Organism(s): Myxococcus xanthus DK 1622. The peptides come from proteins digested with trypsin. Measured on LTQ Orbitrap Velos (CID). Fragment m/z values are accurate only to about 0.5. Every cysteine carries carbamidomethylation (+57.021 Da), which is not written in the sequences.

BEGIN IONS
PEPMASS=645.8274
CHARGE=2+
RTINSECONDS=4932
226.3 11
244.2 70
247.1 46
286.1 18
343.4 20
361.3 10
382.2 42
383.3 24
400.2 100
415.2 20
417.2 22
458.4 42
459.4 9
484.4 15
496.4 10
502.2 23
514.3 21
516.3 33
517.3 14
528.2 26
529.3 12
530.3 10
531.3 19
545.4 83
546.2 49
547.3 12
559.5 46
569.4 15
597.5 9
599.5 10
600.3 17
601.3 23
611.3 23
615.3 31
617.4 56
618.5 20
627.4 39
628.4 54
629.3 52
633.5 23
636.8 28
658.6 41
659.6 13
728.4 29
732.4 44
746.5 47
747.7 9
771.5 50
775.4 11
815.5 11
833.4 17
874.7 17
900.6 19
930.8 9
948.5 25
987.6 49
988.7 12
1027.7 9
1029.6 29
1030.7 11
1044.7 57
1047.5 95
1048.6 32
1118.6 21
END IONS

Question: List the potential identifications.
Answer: ATMSELLSDVPK - fairly confident

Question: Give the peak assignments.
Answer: 1047.5 = b10 | 545.4 = y5 | 244.2 = y2 | 771.5 = y7 | 987.6 = y9 | 746.5 = b7 | 458.4 = y4 | 658.6 = y6 | 1048.6 = b10 M+1 | 615.3 = b6-H2O | 1029.6 = b10-H2O | 728.4 = b7-H2O | 636.8 = precursor-H2O++ | 948.5 = b9 | 633.5 = b6 | 502.2 = b5-H2O | 1118.6 = y10 | 343.4 = y3 | 900.6 = y8 | 286.1 = b3-H2O | 833.4 = b8 | 659.6 = y6 M+1 | 988.7 = y9 M+1 | 1030.7 = b10-H2O M+1 | 815.5 = b8-H2O | 459.4 = y4 M+1